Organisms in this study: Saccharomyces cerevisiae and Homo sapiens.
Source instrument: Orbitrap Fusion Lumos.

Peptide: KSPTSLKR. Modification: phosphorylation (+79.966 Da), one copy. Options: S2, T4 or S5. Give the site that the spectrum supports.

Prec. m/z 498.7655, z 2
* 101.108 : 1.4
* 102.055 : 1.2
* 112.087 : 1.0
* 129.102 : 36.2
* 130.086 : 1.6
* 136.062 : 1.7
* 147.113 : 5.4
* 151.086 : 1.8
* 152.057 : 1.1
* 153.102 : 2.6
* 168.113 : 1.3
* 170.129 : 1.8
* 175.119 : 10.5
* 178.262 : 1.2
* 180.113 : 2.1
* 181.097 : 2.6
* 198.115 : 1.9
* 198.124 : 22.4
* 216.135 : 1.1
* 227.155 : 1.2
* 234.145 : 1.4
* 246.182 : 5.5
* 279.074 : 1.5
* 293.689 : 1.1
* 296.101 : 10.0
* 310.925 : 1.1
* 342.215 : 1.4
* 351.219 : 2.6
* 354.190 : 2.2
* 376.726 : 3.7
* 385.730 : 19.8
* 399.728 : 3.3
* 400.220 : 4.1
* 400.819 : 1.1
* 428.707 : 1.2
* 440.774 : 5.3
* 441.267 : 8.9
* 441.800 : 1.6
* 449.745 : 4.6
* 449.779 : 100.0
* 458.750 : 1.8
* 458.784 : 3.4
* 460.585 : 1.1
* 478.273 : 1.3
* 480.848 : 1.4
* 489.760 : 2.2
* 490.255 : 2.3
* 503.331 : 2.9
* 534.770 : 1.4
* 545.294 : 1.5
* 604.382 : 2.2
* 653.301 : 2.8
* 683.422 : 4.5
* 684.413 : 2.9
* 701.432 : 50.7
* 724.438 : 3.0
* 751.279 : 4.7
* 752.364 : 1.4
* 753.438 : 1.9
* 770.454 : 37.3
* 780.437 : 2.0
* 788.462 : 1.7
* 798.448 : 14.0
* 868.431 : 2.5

The modified site is S2, giving KS[Phospho]PTSLKR. S2 fits b2+ at 296.101, y6++ at 351.219 and y6+ at 701.432; the alternative, T4, fails to. On the basis of b2+ at 296.101, y4+ at 503.331 and y6+ at 701.432, the site that fits is S2, not S5.

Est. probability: 99%
Assigned peaks:
* 449.779 = parent-H3PO4++
* 701.432 = y6+
* 770.454 = y7-H3PO4+
* 198.124 = b2-H3PO4+
* 385.730 = y7-H3PO4++
* 175.119 = y1+
* 296.101 = b2+
* 683.422 = y6-H2O+
* 724.438 = b7-H3PO4+
* 503.331 = y4+
* 351.219 = y6++
* 868.431 = y7+
* 490.255 = parent-NH3++
* 489.760 = parent-H2O++
* 604.382 = y5+
* 279.074 = b2-NH3+
* 342.215 = y6-H2O++
* 101.108 = a1+
* 293.689 = y5-H2O++
* 112.087 = imm. R-NH3